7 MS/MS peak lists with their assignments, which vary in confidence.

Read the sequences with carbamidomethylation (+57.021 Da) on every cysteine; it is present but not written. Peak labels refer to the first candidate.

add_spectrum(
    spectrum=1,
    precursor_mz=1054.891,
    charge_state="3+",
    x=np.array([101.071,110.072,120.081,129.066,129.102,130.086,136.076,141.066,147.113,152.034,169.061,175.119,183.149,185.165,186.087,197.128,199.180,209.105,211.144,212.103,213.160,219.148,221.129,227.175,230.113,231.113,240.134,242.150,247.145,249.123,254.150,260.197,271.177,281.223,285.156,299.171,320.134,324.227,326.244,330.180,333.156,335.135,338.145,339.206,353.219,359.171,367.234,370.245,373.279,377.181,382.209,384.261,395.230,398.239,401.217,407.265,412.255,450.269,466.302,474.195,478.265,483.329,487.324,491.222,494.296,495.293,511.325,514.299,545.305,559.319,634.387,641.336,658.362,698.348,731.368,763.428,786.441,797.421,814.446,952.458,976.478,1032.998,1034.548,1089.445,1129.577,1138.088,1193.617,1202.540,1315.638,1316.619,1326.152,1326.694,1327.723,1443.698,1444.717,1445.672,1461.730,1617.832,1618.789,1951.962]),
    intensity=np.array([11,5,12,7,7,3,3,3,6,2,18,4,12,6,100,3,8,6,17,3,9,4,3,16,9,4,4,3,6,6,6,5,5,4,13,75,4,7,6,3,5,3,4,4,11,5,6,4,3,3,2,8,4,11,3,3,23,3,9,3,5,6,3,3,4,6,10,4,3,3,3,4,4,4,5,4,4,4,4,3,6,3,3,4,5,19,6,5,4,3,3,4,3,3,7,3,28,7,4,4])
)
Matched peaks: 101.07 Q immonium, 120.08 F immonium, 129.10 y1-H2O, 130.09 y1-NH3, 136.08 Y immonium, 147.11 y1, 169.06 b2-NH3, 183.15 internal PL-CO, 185.17 internal LV-CO, 186.09 b2, 197.13 internal VP, 199.18 internal IL-CO, 211.14 internal PL, 212.10 internal TQ-H2O, 213.16 internal LV, 219.15 internal VF-CO, 221.13 internal FT-CO, 227.18 internal IL, 230.11 internal TQ, 231.11 internal FT-H2O, 242.15 internal QI, 247.15 internal VF, 249.12 internal FT, 254.15 internal GVP, 260.20 y2, 271.18 a3, 285.16 internal IGN, 299.17 b3, 324.23 internal PLI, 326.24 internal ILV, 335.14 internal GNY, 359.17 internal FTQ-H2O, 373.28 y3, 377.18 internal FTQ, 384.26 a4, 395.23 b4-NH3, 398.24 internal LIGN, 412.26 b4, 483.33 a5, 487.32 y4, 494.30 b5-NH3, 495.29 internal PLIGN, 511.33 b5, 634.39 y5, 731.37 y12++, 763.43 y6, 976.48 y17++, 1034.55 y8, 1129.58 y20-NH3++, 1138.09 y20++, 1193.62 y21-NH3++, 1444.72 y12-NH3, 1461.73 y12, 1617.83 y14, 1951.96 y17
Peptide candidates:
- GQILVFTQPLIGNYGVPSNERDEFNLLK with an M+1 precursor [0.90]
- GQILVFTQ[+0.9840]PLIGNYGVPSNERDEFNLLK [0.05]
The extra dalton could be deamidation or an isotope peak.

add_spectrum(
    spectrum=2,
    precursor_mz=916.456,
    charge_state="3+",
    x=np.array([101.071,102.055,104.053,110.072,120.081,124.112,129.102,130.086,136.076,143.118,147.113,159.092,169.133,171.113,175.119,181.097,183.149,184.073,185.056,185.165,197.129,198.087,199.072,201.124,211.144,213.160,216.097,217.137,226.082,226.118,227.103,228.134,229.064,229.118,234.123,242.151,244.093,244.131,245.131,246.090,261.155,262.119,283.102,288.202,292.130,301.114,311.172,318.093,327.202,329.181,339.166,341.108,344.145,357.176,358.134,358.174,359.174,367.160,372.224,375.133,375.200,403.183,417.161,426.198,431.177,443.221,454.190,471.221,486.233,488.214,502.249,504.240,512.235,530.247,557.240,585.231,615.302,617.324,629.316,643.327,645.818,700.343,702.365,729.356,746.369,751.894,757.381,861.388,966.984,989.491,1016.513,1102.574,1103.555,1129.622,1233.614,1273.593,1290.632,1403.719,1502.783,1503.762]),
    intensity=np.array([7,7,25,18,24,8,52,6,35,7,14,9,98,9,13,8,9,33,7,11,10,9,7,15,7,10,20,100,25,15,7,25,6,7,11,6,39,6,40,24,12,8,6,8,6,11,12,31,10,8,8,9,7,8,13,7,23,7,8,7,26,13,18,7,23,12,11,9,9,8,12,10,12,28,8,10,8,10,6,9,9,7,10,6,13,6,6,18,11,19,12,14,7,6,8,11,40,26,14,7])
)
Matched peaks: 102.06 E immonium, 104.05 M immonium, 129.10 y1-H2O, 130.09 y1-NH3, 147.11 y1, 217.14 a2, 226.08 internal EGG-H2O, 228.13 internal GGL, 244.09 internal EGG, 244.13 y2-NH3, 245.13 b2, 261.16 y2, 283.10 internal NEG-H2O, 301.11 internal NEG, 318.09 internal SDD, 327.20 internal GGLV, 339.17 internal LEN-H2O, 344.15 internal DDI, 357.18 internal LEN, 358.13 internal ENN, 358.17 y3-NH3, 359.17 b3, 375.13 internal MNE, 375.20 y3, 417.16 internal VSDD, 431.18 internal SDDI, 471.22 internal LENN, 486.23 y4-H2O, 488.21 b4, 504.24 y4, 585.23 b6-NH3, 617.32 y5, 645.82 y11++, 702.37 y12++, 746.37 y6, 751.89 y13++, 861.39 y7, 966.98 y17++, 989.49 y8, 1016.51 y18++, 1102.57 y9, 1233.61 y10, 1273.59 y11-NH3, 1290.63 y11, 1403.72 y12, 1502.78 y13
Peptide candidates:
- IMNEGGLVSDDIVIGMIKDELENNK with an M+1 precursor [0.98]

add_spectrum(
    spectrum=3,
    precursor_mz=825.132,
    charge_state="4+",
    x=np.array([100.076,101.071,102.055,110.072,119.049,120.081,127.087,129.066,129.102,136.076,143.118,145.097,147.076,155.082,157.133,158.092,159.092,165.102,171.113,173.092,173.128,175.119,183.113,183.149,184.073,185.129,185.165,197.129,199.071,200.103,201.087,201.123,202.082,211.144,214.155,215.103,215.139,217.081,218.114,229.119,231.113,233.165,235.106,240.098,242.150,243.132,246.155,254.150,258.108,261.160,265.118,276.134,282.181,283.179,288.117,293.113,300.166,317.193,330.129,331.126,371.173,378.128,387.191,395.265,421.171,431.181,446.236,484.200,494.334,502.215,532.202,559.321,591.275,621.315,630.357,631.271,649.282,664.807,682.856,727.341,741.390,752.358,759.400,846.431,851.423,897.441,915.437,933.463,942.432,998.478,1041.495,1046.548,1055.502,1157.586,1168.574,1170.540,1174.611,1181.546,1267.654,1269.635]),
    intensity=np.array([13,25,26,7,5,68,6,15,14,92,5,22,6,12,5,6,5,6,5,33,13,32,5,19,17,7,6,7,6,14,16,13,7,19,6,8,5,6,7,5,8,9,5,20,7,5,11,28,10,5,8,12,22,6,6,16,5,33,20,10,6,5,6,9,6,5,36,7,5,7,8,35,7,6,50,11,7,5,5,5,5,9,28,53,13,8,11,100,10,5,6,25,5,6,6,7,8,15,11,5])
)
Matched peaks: 101.07 Q immonium, 102.06 E immonium, 110.07 H immonium, 120.08 F immonium, 136.08 Y immonium, 145.10 a2, 155.08 b2-H2O, 157.13 internal AL-CO, 158.09 y1-NH3, 173.09 b2, 173.13 internal TV-CO, 175.12 y1, 183.11 internal TV-H2O, 183.15 internal PL-CO, 185.13 internal AL, 199.07 internal SE-H2O, 201.09 internal EA, 201.12 internal TV, 211.14 internal PL, 214.16 internal QL-CO, 215.10 internal VD, 215.14 internal LE-CO, 217.08 internal SE, 240.10 internal EQ-H2O, 242.15 internal QL, 243.13 internal LE, 246.16 y2, 254.15 b3-H2O, 258.11 internal EQ, 265.12 internal EY-CO, 288.12 internal SEA, 293.11 internal EY, 300.17 y3-NH3, 317.19 y3, 330.13 internal VDD, 371.17 internal PLC, 378.13 internal DDF, 387.19 b4, 421.17 internal YEQ, 446.24 y4, 484.20 b5-H2O, 502.22 b5, 559.32 y5, 621.32 internal PLCIH, 630.36 y6, 631.27 b6-H2O, 649.28 b6, 741.39 y7-H2O, 752.36 internal PLCIHM, 759.40 y7, 846.43 y8, 933.46 y9, 1046.55 y10, 1157.59 y11-NH3, 1174.61 y11
Peptide candidates:
- ATVDDFPLCIHMVSN[+0.9840]EYEQLSSEALEAAR with an M+1 precursor [0.65]
- ATVDDFPLCIHMVSNEYEQLSSEALEAAR with an M+2 precursor [0.25]
The extra dalton could be deamidation or an isotope peak.

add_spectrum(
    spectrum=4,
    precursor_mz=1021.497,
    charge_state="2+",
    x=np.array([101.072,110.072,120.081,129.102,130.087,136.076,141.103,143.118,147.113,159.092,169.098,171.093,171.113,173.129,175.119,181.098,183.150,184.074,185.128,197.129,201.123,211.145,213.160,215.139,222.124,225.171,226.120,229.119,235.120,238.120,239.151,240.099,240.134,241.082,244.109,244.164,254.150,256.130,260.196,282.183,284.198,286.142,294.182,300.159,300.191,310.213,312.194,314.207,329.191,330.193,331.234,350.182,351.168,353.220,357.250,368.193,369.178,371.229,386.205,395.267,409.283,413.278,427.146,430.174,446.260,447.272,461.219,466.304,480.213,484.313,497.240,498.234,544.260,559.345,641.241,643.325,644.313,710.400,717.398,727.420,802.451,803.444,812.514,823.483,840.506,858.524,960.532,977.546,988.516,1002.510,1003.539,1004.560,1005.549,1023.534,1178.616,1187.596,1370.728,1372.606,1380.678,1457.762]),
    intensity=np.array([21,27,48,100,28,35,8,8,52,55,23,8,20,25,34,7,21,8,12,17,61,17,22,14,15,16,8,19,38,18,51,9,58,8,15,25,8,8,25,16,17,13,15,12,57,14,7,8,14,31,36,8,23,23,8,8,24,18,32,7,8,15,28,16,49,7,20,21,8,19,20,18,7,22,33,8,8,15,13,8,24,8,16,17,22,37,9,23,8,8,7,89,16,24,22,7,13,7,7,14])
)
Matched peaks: 101.07 a1, 120.08 F immonium, 129.10 y1-H2O, 130.09 y1-NH3, 136.08 Y immonium, 147.11 y1, 159.09 W immonium, 239.15 b2-H2O, 240.13 b2-NH3, 260.20 y2, 314.21 y3-NH3, 331.23 y3, 368.19 b3-H2O, 369.18 b3-NH3, 386.21 b3, 446.26 y4, 497.24 b4-NH3, 559.35 y5, 643.33 b5-H2O, 644.31 b5-NH3, 727.42 y6-H2O, 802.45 y7, 1178.62 y11, 1380.68 y13
Peptide candidates:
- QKEQFSDGVGYGWIDALK with an M+1 precursor [0.80]
- QKEQ[+0.9840]FSDGVGYGWIDALK [0.20]
The extra dalton could be deamidation or an isotope peak.

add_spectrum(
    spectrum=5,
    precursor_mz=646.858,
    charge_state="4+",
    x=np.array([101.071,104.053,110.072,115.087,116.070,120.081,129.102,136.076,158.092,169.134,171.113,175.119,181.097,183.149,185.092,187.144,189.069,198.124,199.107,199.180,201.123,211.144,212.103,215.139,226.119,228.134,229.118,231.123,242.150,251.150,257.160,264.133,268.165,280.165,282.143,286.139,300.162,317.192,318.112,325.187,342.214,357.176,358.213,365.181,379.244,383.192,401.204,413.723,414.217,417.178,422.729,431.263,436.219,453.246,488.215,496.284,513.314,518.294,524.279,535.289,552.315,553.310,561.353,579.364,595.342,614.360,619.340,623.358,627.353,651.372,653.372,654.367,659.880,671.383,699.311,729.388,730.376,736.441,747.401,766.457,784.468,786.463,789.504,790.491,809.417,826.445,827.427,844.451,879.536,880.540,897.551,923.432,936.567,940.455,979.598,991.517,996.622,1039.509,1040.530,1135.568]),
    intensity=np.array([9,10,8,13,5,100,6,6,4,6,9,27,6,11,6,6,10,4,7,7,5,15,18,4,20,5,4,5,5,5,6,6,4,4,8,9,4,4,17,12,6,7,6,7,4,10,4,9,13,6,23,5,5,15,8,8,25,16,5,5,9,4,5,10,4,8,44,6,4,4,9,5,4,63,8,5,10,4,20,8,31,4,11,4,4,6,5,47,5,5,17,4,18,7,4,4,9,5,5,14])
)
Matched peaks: 101.07 Q immonium, 110.07 H immonium, 120.08 F immonium, 158.09 y1-NH3, 175.12 y1, 358.21 internal PLF, 379.24 b3, 401.20 internal PTTT, 413.72 y7-H2O++, 414.22 y7-NH3++, 422.73 y7++, 431.26 y3, 518.29 y4, 561.35 b5-H2O, 579.36 b5, 619.34 y5, 659.88 b12-H2O++, 729.39 y6-H2O, 730.38 y6-NH3, 747.40 y6, 789.50 b7, 826.45 y7-H2O, 827.43 y7-NH3, 844.45 y7, 936.57 b8, 991.52 y8, 1135.57 y10
Peptide candidates:
- KHLSLPLFPTTTIGSFPQTSE[+14.0157]IR [0.85]

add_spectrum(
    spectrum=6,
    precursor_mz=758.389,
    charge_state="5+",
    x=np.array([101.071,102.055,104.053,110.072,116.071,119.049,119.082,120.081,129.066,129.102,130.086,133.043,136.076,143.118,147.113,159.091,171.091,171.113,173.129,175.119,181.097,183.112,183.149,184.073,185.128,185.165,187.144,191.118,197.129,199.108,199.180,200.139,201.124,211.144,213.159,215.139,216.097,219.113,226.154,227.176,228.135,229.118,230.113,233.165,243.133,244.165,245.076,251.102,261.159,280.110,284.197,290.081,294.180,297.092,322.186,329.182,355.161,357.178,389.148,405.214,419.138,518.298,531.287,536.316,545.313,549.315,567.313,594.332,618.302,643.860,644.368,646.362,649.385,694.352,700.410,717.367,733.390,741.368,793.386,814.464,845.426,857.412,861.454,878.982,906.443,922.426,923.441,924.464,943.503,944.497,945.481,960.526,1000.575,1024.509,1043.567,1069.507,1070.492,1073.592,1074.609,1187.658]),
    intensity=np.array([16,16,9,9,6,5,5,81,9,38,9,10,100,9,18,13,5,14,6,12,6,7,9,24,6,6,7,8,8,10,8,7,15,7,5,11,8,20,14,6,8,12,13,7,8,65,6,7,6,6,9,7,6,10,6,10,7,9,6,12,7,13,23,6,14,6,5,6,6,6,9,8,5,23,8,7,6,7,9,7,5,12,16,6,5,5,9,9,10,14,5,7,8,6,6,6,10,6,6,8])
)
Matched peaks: 101.07 Q immonium, 102.06 E immonium, 104.05 M immonium, 110.07 H immonium, 120.08 F immonium, 129.10 y1-H2O, 130.09 y1-NH3, 133.04 C(cam) immonium, 136.08 Y immonium, 147.11 y1, 211.14 b2-NH3, 226.15 y2-H2O, 244.17 y2, 329.18 internal TQV, 357.18 internal QVE, 389.15 internal VEC, 545.31 b5, 594.33 y10++, 618.30 b11-H2O++, 643.86 y11++, 646.36 b6, 700.41 y12++, 733.39 b7, 741.37 b13++, 814.46 y14++, 845.43 y21+++, 861.45 b8, 878.98 y15++, 943.50 y16++, 960.53 y8, 1024.51 b9, 1073.59 y9, 1187.66 y10
Peptide candidates:
- KVMSVTSQYTQVECFLEEDLLVNITHHELVPK with an M+1 precursor [0.98]

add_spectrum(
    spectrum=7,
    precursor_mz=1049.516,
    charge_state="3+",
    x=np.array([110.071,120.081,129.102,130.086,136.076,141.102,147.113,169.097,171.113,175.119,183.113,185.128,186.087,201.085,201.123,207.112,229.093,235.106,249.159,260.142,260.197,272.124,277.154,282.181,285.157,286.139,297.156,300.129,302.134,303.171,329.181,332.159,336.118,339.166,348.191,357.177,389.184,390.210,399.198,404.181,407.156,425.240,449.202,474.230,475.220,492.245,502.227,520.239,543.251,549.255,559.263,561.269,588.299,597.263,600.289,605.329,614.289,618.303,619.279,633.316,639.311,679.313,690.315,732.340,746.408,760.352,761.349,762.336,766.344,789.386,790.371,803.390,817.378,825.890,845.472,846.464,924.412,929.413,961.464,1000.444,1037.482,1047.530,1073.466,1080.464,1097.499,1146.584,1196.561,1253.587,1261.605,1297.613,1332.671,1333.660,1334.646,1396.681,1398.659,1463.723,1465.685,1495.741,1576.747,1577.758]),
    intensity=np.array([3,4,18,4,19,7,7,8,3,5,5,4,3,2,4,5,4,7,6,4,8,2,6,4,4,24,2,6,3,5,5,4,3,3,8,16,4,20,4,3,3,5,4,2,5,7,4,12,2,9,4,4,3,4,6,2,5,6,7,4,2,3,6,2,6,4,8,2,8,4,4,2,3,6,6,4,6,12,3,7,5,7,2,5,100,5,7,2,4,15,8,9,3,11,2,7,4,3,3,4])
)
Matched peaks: 120.08 F immonium, 136.08 Y immonium, 141.10 internal PA-CO, 169.10 internal PA, 171.11 internal LG, 175.12 y1, 183.11 internal TV-H2O, 186.09 internal NA, 201.09 internal AE, 201.12 internal TV, 207.11 internal AY-CO, 229.09 internal NN, 235.11 internal AY, 249.16 internal YL-CO, 260.14 b2, 272.12 internal AEA, 277.15 internal YL, 285.16 internal NAV, 300.13 internal NNA, 302.13 internal ETA, 329.18 internal LGGT, 332.16 internal PAY, 348.19 internal AYL, 389.18 b3, 390.21 y3, 399.20 internal VNNA, 543.25 b5-H2O, 549.26 y9++, 561.27 b5, 619.28 y5, 690.32 b6, 761.35 b7, 766.34 y6, 790.37 b15++, 817.38 b16-NH3++, 825.89 b16++, 924.41 b8, 929.41 y7, 1000.44 y8, 1037.48 b9, 1080.46 y9-NH3, 1097.50 y9, 1196.56 y10, 1297.61 y11, 1396.68 y12, 1465.69 b14, 1495.74 y13
Peptide candidates:
- MKETAEAYLGGTVNNAVVTVPAYFNDSQR with an M+1 precursor [0.99]

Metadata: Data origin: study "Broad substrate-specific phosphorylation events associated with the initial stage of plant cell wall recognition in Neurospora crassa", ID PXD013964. The sample analysed here came from Neurospora crassa. Conditions of this sample: strain: FGSC 2489; genotype: wild type; medium: Vogel's salts, pre-grown on 2% sucrose; treatment: glucomannodextrins; dose: 2 mM; time: 2 minute. Enzyme: trypsin. Source instrument: Q Exactive.